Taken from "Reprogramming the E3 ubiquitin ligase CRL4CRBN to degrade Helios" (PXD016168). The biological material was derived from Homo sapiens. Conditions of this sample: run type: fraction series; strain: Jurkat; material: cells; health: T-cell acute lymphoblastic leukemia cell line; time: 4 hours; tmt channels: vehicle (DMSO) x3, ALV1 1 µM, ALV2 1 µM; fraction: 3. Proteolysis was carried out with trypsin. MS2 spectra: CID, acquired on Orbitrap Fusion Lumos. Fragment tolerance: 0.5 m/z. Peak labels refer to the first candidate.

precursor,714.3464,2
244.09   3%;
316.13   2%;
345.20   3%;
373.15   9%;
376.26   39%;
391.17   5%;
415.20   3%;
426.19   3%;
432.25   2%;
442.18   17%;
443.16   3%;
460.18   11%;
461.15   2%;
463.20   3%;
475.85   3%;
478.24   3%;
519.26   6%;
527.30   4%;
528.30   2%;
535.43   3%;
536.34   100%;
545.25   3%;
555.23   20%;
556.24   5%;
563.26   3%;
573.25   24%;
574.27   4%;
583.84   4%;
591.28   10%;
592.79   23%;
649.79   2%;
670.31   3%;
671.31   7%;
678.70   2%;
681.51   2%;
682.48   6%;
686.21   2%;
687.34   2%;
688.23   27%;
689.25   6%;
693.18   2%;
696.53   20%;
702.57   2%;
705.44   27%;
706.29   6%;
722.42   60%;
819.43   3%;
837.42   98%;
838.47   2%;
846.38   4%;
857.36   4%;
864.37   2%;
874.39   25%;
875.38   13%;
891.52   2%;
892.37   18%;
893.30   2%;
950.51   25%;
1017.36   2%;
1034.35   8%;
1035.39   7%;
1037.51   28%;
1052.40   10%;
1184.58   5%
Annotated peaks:
| m/z | ion |
|---|---|
| 376.26 | y1 +K(+229.16) |
| 536.34 | y2 +C(+57.02) |
| 722.42 | y3 +W |
| 837.42 | y4 +D |
| 950.51 | y5 +L |
| 475.85 | y5^2+ |
| 1037.51 | y6 +S |
| 1184.58 | y7 +F |
| 592.79 | y7^2+ |
| 649.79 | y8^2+ +N |
| 244.09 | b2 +EN |
| 391.17 | b3 +F |
| 478.24 | b4 +S |
| 591.28 | b5 +L |
| 892.37 | b7 +DW |
| 1052.40 | b8 +C(+57.02) |
| 819.43 | y4-H2O |
| 373.15 | b3-H2O |
| 460.18 | b4-H2O |
| 573.25 | b5-H2O |
| 688.23 | b6-H2O |
| 874.39 | b7-H2O |
| 1034.35 | b8-H2O |
| 563.26 | a5 |
| 864.37 | a7 |
| 705.44 | p-H2O^2+ |
| 838.47 | y4 iso1 |
| 893.30 | b7 iso1 |
Peptide candidates:
1. ENFSLDWC(+57.02)K(+229.16) (confidence 99%)
Modifications: carbamidomethylation on C8 and a TMT 6/10/11-plex tag on K9
Theoretical neutral mass: 1426.6754 Da
Observed mass: 1426.678 Da